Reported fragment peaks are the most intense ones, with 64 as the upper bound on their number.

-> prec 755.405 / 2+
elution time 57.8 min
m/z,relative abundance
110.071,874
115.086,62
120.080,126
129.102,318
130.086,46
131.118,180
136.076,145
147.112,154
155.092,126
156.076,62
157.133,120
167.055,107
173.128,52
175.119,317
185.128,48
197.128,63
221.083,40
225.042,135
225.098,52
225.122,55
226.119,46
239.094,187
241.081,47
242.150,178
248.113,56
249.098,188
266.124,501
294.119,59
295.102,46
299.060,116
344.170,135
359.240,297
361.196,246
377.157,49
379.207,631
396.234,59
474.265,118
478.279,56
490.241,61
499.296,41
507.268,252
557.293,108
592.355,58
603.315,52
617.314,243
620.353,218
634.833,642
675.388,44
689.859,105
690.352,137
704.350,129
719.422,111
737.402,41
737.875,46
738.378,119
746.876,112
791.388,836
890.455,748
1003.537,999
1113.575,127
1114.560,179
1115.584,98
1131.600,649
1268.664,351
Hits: {"LQHQLVSTEDALR": "99%"}
Modified residues: none; Chemical formula: C64H108N20O22; Theoretical neutral mass: 1508.7947 Da; Explained intensity: 74%; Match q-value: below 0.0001; Order not fixed by the main ion series: L1-Q2, A11-L12
Fragment matches: 175.119 -> y1 +R; 359.240 -> y3 +AL; 474.265 -> y4 +D; 603.315 -> y5 +E; 704.350 -> y6 +T; 791.388 -> y7 +S; 890.455 -> y8 +V; 1003.537 -> y9 +L; 1131.600 -> y10 +Q; 1268.664 -> y11 +H; 634.833 -> y11(2+); 242.150 -> b2 +LQ; 379.207 -> b3 +H; 507.268 -> b4 +Q; 620.353 -> b5 +L; 719.422 -> b6 +V; 344.170 -> y6-17(2+); 1113.575 -> y10-18; 1114.560 -> y10-17; 557.293 -> y10-18(2+); 689.859 -> y12-18(2+); 690.352 -> y12-17(2+); 225.122 -> b2-17; 361.196 -> b3-18; 490.241 -> b4-17; 592.355 -> a5; 157.133 -> int. AL-28; 185.128 -> int. AL; 266.124 -> int. QH; 478.279 -> int. HQLV; 110.071 -> imm H

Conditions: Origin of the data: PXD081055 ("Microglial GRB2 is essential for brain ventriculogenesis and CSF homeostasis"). The sample was obtained from Mus musculus. The sample: material: whole brain; genotype: microglia-specific Grb2 knockout (Cx3cr1-Cre Grb2 fl/fl); health: hydrocephalus. The protease here was trypsin. Spectra were acquired by HCD fragmentation; the instrument was Q Exactive Plus.